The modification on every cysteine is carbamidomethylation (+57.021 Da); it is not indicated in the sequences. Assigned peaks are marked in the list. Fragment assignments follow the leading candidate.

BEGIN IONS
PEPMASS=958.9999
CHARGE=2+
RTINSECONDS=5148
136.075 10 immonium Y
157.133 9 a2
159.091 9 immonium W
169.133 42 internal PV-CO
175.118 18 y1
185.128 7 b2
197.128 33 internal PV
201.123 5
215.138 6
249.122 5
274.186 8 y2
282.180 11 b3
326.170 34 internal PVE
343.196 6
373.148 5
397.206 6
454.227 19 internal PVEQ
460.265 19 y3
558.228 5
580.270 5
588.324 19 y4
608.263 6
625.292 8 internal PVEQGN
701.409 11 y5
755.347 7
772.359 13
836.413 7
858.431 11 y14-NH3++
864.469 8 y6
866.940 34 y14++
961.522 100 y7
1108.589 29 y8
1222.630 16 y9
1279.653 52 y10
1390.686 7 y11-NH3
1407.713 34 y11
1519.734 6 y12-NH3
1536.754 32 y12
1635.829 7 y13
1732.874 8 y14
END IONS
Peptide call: ALPVEQGNFPYLQWVR
P(correct): 99%
PTMs: none
Molecular formula: C91H133N23O23
Calculated mass: 1915.9945 Da
Error: -4.8 ppm
Explained intensity: 89%
Species: Homo sapiens

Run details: Derived from Homo sapiens. Ion dissociation was performed by HCD.